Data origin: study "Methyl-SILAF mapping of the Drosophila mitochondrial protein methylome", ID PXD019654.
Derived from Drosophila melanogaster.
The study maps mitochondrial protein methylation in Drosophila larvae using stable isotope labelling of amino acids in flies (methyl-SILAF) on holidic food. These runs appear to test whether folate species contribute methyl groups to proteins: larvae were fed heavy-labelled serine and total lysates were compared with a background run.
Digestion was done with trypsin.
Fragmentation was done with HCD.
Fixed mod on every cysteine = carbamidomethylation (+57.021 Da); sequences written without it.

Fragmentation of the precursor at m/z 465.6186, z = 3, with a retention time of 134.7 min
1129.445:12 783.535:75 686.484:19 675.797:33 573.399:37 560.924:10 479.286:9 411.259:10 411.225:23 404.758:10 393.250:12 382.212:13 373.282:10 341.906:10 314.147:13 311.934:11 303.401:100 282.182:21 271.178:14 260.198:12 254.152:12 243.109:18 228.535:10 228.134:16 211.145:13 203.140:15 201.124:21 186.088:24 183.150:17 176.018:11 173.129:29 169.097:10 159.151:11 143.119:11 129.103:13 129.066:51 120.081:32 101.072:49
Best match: GAAGGIGQPLSLLLK
Confidence: 99%
Close rivals: none in contention
Chemical formula: C63H111N17O18; Theoretical neutral mass: 1393.8293 Da; Precursor mass error: +3.3 ppm; Share of listed intensity explained: 40%; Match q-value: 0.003; Protein: Malate dehydrogenase, mitochondrial (Mdh2, Q9VEB1); Position in protein: 31-45; Termini: one end was not made by the enzyme
Peak annotations: a2 (101.072) | b2 (129.066) | y1-18 (129.103) | AGG internal (186.088) | GGI internal (228.134) | y2 (260.198) | b5 (314.147) | y3 (373.282) | PLSL internal (411.259) | y5 (573.399) | y6 (686.484) | y7 (783.535)